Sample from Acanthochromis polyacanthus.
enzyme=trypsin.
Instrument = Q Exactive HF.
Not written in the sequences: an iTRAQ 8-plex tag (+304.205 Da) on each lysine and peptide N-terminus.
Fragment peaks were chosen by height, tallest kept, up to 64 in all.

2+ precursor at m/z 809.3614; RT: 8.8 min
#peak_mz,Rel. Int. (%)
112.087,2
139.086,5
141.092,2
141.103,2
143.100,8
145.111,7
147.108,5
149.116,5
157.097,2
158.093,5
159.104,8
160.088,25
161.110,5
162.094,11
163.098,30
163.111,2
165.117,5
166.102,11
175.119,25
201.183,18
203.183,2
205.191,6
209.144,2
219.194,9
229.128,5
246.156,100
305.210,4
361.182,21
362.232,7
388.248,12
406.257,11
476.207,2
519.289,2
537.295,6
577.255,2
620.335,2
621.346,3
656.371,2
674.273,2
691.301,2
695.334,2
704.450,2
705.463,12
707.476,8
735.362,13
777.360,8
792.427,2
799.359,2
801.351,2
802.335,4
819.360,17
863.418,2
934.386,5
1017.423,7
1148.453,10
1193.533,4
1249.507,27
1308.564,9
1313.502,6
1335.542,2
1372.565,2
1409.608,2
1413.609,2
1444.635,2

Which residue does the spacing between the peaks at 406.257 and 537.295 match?
Taking the difference yields 131.038, in agreement with methionine (M), residue mass 131.040.

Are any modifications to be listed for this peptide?
Yes, this peptide has oxidation on M3.

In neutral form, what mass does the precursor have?
Result 1616.708 Da; calc: (m/z − 1.00728) × 2.

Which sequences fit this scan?
TMM(+15.99)DQNTDDAR (very strong, 98%)

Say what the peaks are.
y1 = 175.119; y2 = 246.156; y3 = 361.182; y4 = 476.207; y5 = 577.255; y6 = 691.301; y7 = 819.360; y8 = 934.386; b1 = 406.257; b2 = 537.295; b4 = 799.359; b9 = 1372.565; y1-NH3 = 158.093; y2-NH3 = 229.128; y6-NH3 = 674.273; y7-H2O = 801.351; y7-NH3 = 802.335; y9-CH4SO = 1017.423; b2-H2O = 519.289; b3-CH4SO = 620.335; b4-CH4SO = 735.362; b5-CH4SO = 863.418; b8-CH4SO = 1193.533; b9-CH4SO = 1308.564; precursor-CH4SO++ = 777.360; imm R-NH3 = 112.087; intact tag = 305.210

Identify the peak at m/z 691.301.
At m/z 691.301: y6, corresponding to the last 6 residues (NTDDAR), charge 1+.